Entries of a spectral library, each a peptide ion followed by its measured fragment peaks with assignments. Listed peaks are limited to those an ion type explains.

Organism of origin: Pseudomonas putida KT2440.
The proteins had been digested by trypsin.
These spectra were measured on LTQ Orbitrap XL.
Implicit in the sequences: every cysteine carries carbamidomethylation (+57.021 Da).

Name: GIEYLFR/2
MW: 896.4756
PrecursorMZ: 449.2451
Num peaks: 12
86.097 54 immonium L/I
102.055 4 immonium E
120.081 15 immonium F
136.075 10 immonium Y
143.118 100 a2
171.112 23 b2
175.119 15 y1
305.161 2 y2-NH3
322.188 10 y2
435.271 6 y3
598.332 18 y4
727.373 33 y5
P(correct): 99%

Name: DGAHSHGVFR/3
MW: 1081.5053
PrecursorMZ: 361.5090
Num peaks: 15
88.040 20 a1
110.071 100 immonium H
173.056 7 b2
175.118 16 y1
225.099 2 int. HS
280.480 7 y7+++
304.159 4 y8+++
322.185 9 y2
323.164 6 y9+++
351.685 6 y6++
411.211 5 y7-H2O++
420.217 14 y7++
478.276 26 y4
615.329 2 y5
702.370 4 y6
P(correct): 99%

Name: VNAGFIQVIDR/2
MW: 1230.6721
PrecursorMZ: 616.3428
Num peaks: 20
86.097 32 immonium L/I
120.081 27 immonium F
158.092 7 y1-NH3
175.119 47 y1
186.087 18 int. NA
197.092 22 b2-NH3
214.118 100 b2
243.109 8 int. NAG
285.155 13 b3
290.147 3 y2
325.150 13 b4-NH3
390.177 3 int. NAGF
403.229 9 y3
502.296 22 y4
630.357 65 y5
743.441 76 y6
890.512 24 y7
947.529 65 y8
1018.564 77 y9
1132.614 4 y10
P(correct): 85%
Other contenders: VNAGFLQVIDR (prob. 15%)

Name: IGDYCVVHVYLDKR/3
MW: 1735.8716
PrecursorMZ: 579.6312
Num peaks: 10
136.075 25 immonium Y
171.112 18 b2
175.118 24 y1
303.214 100 y2
644.845 11 y10++
694.392 12 y5
726.373 19 y11++
783.882 8 y12++
812.399 68 y13++
1029.580 14 y8
P(correct): 99%